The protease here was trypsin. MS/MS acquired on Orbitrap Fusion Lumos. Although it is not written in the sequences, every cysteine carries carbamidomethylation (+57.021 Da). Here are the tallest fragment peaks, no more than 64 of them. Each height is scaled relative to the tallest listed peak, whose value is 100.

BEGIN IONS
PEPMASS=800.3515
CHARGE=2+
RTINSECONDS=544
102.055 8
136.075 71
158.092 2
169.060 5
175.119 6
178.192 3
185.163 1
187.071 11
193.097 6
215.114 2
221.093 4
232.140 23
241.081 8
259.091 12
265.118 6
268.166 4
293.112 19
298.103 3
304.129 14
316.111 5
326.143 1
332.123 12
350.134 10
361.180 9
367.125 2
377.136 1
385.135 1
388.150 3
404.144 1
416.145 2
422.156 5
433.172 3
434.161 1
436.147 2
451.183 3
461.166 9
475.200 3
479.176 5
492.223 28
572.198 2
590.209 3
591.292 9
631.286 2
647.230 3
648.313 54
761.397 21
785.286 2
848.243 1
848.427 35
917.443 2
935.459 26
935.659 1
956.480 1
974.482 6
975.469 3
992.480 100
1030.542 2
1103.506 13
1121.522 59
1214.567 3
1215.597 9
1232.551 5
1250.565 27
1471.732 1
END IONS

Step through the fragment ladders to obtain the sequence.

The neutral mass calculated from the precursor m/z 800.3515 and charge 2+ is 1598.688 Da.

y series, read from the C-terminus, beginning at water plus a proton (19.018):
y1 175.119: +156.101 = R
y2 232.140: +57.021 = G
y3 361.180: +129.040 = E
y4 492.223: +131.043 = M
y5 591.292: +99.069 = V
y6 648.313: +57.021 = G
y7 761.397: +113.084 = L/I
y8 848.427: +87.030 = S
y9 935.459: +87.032 = S
y10 992.480: +57.021 = G
y11 1121.522: +129.042 = E
y12 1250.565: +129.043 = E
From the end of the y ladder to the whole peptide (MH+): 349.13 = a gap that fits W + Y (order open)

b series | from N-terminus | start H+ (1.007):
b(n) 187.071: +186.064 = a gap that fits W, or A + D, or E + G (order open)
b(n) 350.134: +163.063 = Y
b(n) 479.176: +129.042 = E

From these steps alone: [186.064 Da]YEEGSSLGVMEGR. L = Leu or Ile.

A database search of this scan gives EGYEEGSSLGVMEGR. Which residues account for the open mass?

186.064 Da is EG, whose residues add up to 186.064.
The peptide's calculated mass is 1598.688 Da.

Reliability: 99%
Annotated peaks:
102.055,a1
136.075,imm. Y
158.092,y1-NH3
169.060,b2-H2O
175.119,y1
187.071,b2
193.097,int. GY-CO
215.114,y2-NH3
221.093,int. GY
232.140,y2
241.081,int. EE-H2O
259.091,int. EE
265.118,int. YE-CO
293.112,int. YE
298.103,int. EEG-H2O
316.111,int. EEG
332.123,b3-H2O
350.134,b3
361.180,y3
404.144,int. YEE-H2O
422.156,int. YEE
451.183,a4
461.166,b4-H2O
475.200,y4-NH3
479.176,b4
492.223,y4
590.209,b5-H2O
591.292,y5
631.286,y6-NH3
647.230,b6-H2O
648.313,y6
761.397,y7
848.427,y8
917.443,y9-H2O
935.459,y9
992.480,y10
1103.506,y11-H2O
1121.522,y11
1232.551,y12-H2O
1250.565,y12